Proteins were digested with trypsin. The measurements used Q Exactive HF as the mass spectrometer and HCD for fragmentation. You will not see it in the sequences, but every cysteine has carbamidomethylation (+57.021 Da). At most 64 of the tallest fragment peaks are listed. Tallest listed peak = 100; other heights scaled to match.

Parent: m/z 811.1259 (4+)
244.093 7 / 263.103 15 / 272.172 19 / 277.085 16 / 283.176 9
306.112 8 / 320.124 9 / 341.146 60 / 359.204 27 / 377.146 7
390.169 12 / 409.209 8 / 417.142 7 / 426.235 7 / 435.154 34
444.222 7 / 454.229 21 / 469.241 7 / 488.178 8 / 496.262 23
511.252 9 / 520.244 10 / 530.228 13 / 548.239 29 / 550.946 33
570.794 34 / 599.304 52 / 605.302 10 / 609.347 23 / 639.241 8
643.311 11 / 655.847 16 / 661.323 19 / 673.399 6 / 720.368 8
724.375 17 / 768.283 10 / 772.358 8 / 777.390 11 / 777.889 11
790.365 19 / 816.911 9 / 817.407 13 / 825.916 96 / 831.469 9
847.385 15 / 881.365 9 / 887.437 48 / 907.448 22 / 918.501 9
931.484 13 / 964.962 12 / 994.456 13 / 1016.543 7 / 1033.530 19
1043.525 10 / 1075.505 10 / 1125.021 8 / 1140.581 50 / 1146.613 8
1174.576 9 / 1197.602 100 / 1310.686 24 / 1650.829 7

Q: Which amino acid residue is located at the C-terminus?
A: The residue is arginine (R).

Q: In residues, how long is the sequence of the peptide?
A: Residues: 29.

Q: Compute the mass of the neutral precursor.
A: The expression (m/z − 1.00728) × 4 evaluates to 3240.474 Da.

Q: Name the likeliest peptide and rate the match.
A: SAM(+15.99)ELLEGFGDFDYPNEIGPGVYDIHSPR
Est. probability: 99%

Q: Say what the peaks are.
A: internal NE at 244.09, internal DF at 263.10, y_2 at 272.17, internal M(+15.99)E at 277.09, b_3 at 306.11, internal FGD at 320.12, internal PNE at 341.15, y_3 at 359.20, internal GFGD at 377.15, internal M(+15.99)EL at 390.17, b_4-H2O at 417.14, b_4 at 435.15, y_7(2+) at 444.22, internal PNEI at 454.23, y_4 at 496.26, internal PNEIG at 511.25, a_5 at 520.24, b_5-H2O at 530.23, b_5 at 548.24, y_15(3+) at 550.95, y_10(2+) at 570.79, y_11(2+) at 599.30, y_16(3+) at 605.30, y_5 at 609.35, b_6-H2O at 643.31, y_12(2+) at 655.85, b_6 at 661.32, y_13(2+) at 720.37, y_6 at 724.38, b_7-H2O at 772.36, y_14(2+) at 777.39, y_14(2+) 13C at 777.89, b_7 at 790.37, y_15-H2O(2+) at 816.91, y_15-NH3(2+) at 817.41, y_15(2+) at 825.92, b_8 at 847.39, y_7 at 887.44, y_16(2+) at 907.45, y_17(2+) at 964.96, b_9 at 994.46, y_9 at 1043.53, y_10 at 1140.58, y_11 at 1197.60, y_12 at 1310.69, y_15 at 1650.83

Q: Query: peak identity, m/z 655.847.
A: mz=655.847; ion=y_12(2+); description=the last 12 residues (IGPGVYDIHSPR), charge 2+

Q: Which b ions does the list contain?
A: b3, b4, b5, b6, b7, b8 and b9.

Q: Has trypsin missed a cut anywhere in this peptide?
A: None.

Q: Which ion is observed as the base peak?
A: The annotation at m/z 1197.602 is y_11, which stands for the last 11 residues (GPGVYDIHSPR), charge 1+.